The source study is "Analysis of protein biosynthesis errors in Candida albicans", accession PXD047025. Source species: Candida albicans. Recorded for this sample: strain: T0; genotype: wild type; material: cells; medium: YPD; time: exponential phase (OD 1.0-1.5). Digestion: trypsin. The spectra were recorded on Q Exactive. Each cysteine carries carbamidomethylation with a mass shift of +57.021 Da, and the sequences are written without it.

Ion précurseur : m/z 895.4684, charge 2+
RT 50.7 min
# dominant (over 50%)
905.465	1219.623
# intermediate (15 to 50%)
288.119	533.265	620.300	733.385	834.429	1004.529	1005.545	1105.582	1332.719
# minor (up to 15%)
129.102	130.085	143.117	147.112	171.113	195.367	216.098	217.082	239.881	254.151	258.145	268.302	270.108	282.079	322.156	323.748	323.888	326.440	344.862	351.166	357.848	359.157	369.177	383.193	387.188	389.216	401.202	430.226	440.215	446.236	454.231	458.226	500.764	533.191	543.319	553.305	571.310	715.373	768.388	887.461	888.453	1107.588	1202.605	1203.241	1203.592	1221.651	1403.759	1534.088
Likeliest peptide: AVSEALNTVATLSSGNGAK
Estimated probability: 99%
Chemical formula: C74H128N22O29
Backbone bonds with an ion: 15 of 18
From protein: Transcriptional regulator HMO1 (HMO1, Q59PR9)
Position in protein: 50-68
Measured neutral mass: 1788.922 Da
Order taken from the database: A1-V2, N16-A18
Assigned peaks: y10 = 905.465, y13 = 1219.623, y7 = 620.300, y12 = 1105.582, y9 = 834.429, y14 = 1332.719, SEA internal = 288.119, y11 = 1004.529, y6 = 533.265, y8 = 733.385, y13-NH3 = 1202.605, b5 = 458.226, y5 = 446.236, a2 = 143.117, SE internal = 217.082, y15 = 1403.759, b8-H2O = 768.388, b2 = 171.113, b5-H2O = 440.215, b4-H2O = 369.177, b6 = 571.310, y10-H2O = 887.461, y12++ = 553.305, y4 = 389.216, b3 = 258.145, b4 = 387.188, y10-NH3 = 888.453, y8-H2O = 715.373, y1-H2O = 129.102, SEAL internal = 401.202, SEA-H2O internal = 270.108, y1 = 147.112, NT internal = 216.098, y1-NH3 = 130.085